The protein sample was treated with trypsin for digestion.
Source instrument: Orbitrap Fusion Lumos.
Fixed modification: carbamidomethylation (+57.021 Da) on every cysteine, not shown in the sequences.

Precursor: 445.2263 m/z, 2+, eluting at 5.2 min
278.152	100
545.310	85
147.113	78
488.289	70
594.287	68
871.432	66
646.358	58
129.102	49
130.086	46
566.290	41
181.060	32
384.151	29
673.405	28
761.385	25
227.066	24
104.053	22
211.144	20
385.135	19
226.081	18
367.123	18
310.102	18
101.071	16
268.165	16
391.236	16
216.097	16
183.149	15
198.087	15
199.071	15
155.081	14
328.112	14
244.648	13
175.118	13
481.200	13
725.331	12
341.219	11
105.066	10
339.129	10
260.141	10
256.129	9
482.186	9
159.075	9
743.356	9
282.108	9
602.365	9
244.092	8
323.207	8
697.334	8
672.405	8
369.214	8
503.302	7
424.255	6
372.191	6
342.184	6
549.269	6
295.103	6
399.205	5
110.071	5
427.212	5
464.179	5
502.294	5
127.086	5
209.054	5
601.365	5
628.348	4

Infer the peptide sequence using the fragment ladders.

The precursor is at m/z 445.2263, its charge is 2+, and its neutral mass is 888.438 Da.

y-ion ladder, read starting at the C-terminus, from H2O plus a proton (19.018):
y1 147.113: +128.095 = K
y2 278.152: +131.039 = M
y3 391.236: +113.084 = L/I
y4 488.289: +97.053 = P
y5 545.310: +57.021 = G
y6 646.358: +101.048 = T
y7 761.385: +115.027 = D
From the last y ion up to MH+: 128.06 = Q

The matching sequence is QDTGPLMK, which has a calculated mass of 888.438 Da. The mass differences alone cannot distinguish L from I.

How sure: very strong
Matched peaks: 147.11 -> y1, 278.15 -> y2, 391.24 -> y3, 488.29 -> y4, 244.65 -> y4²⁺, 545.31 -> y5, 646.36 -> y6, 761.39 -> y7, 244.09 -> b2, 129.10 -> y1-H2O, 130.09 -> y1-NH3, 260.14 -> y2-H2O, 628.35 -> y6-H2O, 372.19 -> y7-H2O²⁺, 226.08 -> b2-H2O, 227.07 -> b2-NH3, 328.11 -> b3-NH3, 384.15 -> b4-H2O, 385.14 -> b4-NH3, 481.20 -> b5-H2O, 482.19 -> b5-NH3, 594.29 -> b6-H2O, 725.33 -> b7-H2O, 101.07 -> a1, 216.10 -> a2, 127.09 -> internal-GP-CO, 155.08 -> internal-GP, 159.08 -> internal-TG, 183.15 -> internal-PL-CO, 211.14 -> internal-PL, 256.13 -> internal-TGP, 268.17 -> internal-GPL, 342.18 -> internal-PLM, 369.21 -> internal-TGPL, 399.21 -> internal-GPLM, 104.05 -> immonium M